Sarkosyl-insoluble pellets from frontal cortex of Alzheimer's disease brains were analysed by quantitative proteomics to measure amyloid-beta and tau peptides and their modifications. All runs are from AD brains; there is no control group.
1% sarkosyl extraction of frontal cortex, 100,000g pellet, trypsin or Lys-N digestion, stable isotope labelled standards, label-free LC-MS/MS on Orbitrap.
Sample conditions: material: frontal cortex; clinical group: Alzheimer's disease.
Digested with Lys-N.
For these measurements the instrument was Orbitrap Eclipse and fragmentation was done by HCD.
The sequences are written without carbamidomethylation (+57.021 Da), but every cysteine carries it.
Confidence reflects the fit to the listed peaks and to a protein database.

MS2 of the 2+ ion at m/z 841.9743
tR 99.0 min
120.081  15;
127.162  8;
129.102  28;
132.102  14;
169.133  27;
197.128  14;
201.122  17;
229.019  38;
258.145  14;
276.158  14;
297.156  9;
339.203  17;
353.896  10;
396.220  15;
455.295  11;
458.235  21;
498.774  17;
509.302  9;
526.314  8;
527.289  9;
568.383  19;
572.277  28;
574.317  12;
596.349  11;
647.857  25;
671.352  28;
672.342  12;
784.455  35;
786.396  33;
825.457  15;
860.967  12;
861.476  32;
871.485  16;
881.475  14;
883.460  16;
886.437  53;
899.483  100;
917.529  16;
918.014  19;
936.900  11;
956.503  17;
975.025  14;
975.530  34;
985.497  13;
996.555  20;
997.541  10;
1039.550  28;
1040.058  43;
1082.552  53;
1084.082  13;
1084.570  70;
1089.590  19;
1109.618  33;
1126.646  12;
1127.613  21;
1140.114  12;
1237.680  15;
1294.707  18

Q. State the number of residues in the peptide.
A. 17 residues.

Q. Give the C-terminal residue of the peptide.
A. Leucine or isoleucine (L/I)

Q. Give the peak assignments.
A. y1 = 132.102, y3 = 276.158, y6 = 574.317, y8 = 784.455, b8 = 786.396, b9 = 899.483, b10 = 996.555, b10 2+ = 498.774, b11 = 1109.618, b12 = 1237.680, b13 = 1294.707, b13 2+ = 647.857, y3-H2O = 258.145, b6-H2O = 596.349, b9-H2O = 881.475, a9 = 871.485, int(PLQ) = 339.203

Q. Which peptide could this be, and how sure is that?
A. KSVLEGGDIPLQGLSGL
Match confidence: fairly confident
Likely also present: KGVGIISEGNETVEDIAARLNIPVSQVNPRDA [z=4] - b5 = 455.295, y4 = 458.235, b6 = 568.383, y5 = 572.277, y6 = 671.352, y8 = 886.437, y10 = 1082.552, b11 = 1084.570